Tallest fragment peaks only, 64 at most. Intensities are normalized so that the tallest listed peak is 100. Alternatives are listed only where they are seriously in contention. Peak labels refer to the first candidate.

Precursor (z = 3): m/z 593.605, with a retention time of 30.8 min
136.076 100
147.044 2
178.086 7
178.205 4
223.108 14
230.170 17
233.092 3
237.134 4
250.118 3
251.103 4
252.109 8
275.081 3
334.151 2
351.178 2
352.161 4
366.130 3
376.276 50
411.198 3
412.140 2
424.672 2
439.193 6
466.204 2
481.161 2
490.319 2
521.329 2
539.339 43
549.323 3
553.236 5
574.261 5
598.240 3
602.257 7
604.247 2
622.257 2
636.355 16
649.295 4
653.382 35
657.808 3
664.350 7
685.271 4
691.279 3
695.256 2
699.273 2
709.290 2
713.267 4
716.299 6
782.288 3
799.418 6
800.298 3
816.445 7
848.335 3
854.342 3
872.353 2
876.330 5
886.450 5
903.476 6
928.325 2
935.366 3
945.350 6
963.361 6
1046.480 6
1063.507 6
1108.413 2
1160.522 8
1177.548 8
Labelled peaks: y1 at 376.276, y2 at 539.339, y3 at 653.382, y4 at 816.445, y5 at 903.476, y6 at 1063.507, y7 at 1177.548, y8^2+ at 657.808, b2 at 251.103, b3 at 366.130, b5 at 602.257, b6 at 716.299, b7 at 876.330, b8 at 963.361, y2-18 at 521.329, y3-17 at 636.355, y4-17 at 799.418, y5-17 at 886.450, y6-17 at 1046.480, y7-17 at 1160.522, y8-17^2+ at 649.295, b2-18 at 233.092, b6-17 at 699.273, b8-18 at 945.350, b9-18 at 1108.413, a2 at 223.108, a5 at 574.261, a7 at 848.335, a8 at 935.366, internal VH at 237.134, internal HN at 252.109, internal NC(cam) at 275.081, internal VHN at 351.178, internal DVH at 352.161, internal HNC(cam) at 412.140, internal SDVH at 439.193, internal DVHN at 466.204, immonium Y at 136.076, cleaved tag at 230.170
Interpretation: YSDVHNC(cam)SYNYK(tmt)
Confidence: secure, 99%
Chemical formula: C75[13C]4H112N19[15N]O25S | Intensity explained: 84% | Bond coverage: 10 of 11 | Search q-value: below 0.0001 | Protein: AN1-type zinc finger protein 6 (Zfand6, Q9DCH6) | Location: 190-201 | Taxon: Mus musculus | Residues the ladder does not order: Y1-S2

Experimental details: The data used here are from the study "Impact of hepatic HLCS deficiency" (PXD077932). Sampled organism(s): Mus musculus. The sample: run type: fraction series; material: liver; genotype: Hlcs floxed; time: 24 h fasted; tmt mix: eGFP-injected control and iCre-injected Hlcs liver knockout; fraction: 24. Proteins were subjected to digestion with trypsin. For these measurements the instrument was Orbitrap Fusion Lumos and fragmentation was done by HCD.